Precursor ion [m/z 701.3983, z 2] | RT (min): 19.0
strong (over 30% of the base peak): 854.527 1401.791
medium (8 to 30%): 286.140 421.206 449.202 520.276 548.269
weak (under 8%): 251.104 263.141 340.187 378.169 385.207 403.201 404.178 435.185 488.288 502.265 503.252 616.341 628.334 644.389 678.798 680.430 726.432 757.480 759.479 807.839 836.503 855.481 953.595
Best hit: GLDYVPLRPMLK
P(correct): 0.99
Other contenders: none
PTMs: none
Formula: C65H108N16O16S
Error: -2.1 ppm
Source protein: UDP-N-acetylmuramoylalanine--D-glutamate ligase (murD, B2UPV8)
Residues: 343-354
Species: Akkermansia muciniphila
Precursor neutral mass: 1400.782 Da
Order not fixed by the main ion series: G1-L2, P9-K12
Annotation:
- 286.140: b3
- 421.206: a4
- 449.202: b4
- 488.288: y4
- 520.276: a5
- 548.269: b5
- 616.341: y10(2+)
- 644.389: y5
- 757.480: y6
- 854.527: y7
- 953.595: y8
- 1401.791: parent

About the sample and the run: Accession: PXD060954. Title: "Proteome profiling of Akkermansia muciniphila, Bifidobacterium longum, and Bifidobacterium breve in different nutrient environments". This sample is of Akkermansia muciniphila ATCC BAA-835 origin. Sample conditions: strain: ATCC BAA-835; treatment: monoculture; medium: BHI base medium; material: cell pellet; time: 24 h. The proteins were cleaved with trypsin. Acquired on timsTOF Pro.